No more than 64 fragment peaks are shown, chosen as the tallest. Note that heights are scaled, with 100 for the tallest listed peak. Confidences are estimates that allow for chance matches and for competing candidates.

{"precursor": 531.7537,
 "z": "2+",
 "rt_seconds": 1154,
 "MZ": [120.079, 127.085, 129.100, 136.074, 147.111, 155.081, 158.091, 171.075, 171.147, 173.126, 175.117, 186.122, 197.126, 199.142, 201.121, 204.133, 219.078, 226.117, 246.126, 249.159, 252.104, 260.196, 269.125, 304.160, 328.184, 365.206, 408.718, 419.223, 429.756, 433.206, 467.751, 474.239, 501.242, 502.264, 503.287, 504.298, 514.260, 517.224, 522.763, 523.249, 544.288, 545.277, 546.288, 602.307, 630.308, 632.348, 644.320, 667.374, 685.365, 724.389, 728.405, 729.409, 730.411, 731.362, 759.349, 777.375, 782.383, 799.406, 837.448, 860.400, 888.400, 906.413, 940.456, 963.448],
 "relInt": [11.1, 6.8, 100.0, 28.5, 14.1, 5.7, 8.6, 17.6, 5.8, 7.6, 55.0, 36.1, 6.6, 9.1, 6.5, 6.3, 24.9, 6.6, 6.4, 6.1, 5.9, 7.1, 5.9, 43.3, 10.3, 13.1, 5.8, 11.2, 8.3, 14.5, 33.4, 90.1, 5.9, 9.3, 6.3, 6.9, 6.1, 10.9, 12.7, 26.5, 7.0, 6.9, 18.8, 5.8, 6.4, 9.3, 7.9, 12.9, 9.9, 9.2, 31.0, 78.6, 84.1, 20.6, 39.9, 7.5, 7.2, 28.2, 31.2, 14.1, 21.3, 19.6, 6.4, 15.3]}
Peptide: DMNRLEER
P(correct): 98%
Mods: none
Chemical formula: C41H71N15O16S
Neutral mass: 1061.493 Da
Order taken from the database: N3-R4
Peak annotations:
* 158.091 = y1-NH3
* 175.117 = y1
* 219.078 = a2
* 304.160 = y2
* 408.718 = y6++
* 433.206 = y3
* 474.239 = y7++
* 517.224 = b4
* 523.249 = precursor-NH3++
* 546.288 = y4
* 602.307 = a5
* 630.308 = b5
* 685.365 = y5-NH3
* 759.349 = b6
* 799.406 = y6-NH3
* 860.400 = a7
* 888.400 = b7

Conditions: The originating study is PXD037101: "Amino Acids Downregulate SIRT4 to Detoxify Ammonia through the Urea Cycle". Species sampled: Mus musculus. Protease for the digest: trypsin. Precursors were fragmented using HCD; instrument: Orbitrap Fusion Lumos.